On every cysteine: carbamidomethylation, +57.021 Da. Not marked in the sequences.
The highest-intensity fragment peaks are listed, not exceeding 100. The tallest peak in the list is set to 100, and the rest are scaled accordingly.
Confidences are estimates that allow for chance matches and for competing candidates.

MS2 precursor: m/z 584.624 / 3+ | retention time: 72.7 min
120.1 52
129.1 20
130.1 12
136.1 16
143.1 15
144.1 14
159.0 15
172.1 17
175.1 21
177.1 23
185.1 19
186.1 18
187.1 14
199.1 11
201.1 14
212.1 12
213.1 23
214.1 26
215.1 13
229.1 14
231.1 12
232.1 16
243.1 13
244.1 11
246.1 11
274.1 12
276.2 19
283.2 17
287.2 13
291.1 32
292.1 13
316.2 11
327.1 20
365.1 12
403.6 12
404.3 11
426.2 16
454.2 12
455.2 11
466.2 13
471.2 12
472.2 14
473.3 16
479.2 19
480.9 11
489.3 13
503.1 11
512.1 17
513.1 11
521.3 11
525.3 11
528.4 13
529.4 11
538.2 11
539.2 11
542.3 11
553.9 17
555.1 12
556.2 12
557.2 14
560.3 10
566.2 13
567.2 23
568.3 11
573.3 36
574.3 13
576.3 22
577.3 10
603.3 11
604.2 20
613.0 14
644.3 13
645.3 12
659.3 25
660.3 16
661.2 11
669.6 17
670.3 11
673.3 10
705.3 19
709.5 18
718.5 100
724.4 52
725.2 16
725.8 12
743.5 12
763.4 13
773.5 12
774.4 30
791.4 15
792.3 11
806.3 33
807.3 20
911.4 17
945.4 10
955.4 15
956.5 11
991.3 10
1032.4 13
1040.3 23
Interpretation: [Acetyl]-AVNVFSTGQTTDNLSR
Reliability: firm
Theoretical neutral mass: 1750.8486 Da; Bonds covered: 9 of 15; Precursor neutral mass: 1750.850 Da; Residues the ladder does not order: A1-V2, S6-Q9, N13-S15
Peak labels: y1 at 175.1 | y4 at 489.3 | y5 at 604.2 | y6 at 705.3 | y7 at 806.3 | b2 at 213.1 | b3 at 327.1 | b4 at 426.2 | b5 at 573.3 | y4-18 at 471.2 | y4-17 at 472.2 | b5-17 at 556.2 | a2 at 185.1 | imm F at 120.1 | b5 iso1 at 574.3 | y7 iso1 at 807.3

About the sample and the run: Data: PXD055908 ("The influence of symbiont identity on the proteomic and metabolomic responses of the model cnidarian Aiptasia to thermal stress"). Organism(s): Exaiptasia diaphana. Sample details: material: host tissue fraction (symbionts removed). The enzyme used for digestion was trypsin. How were the spectra acquired? On Orbitrap Fusion Lumos, using HCD. Fragment m/z values are accurate only to about 0.5.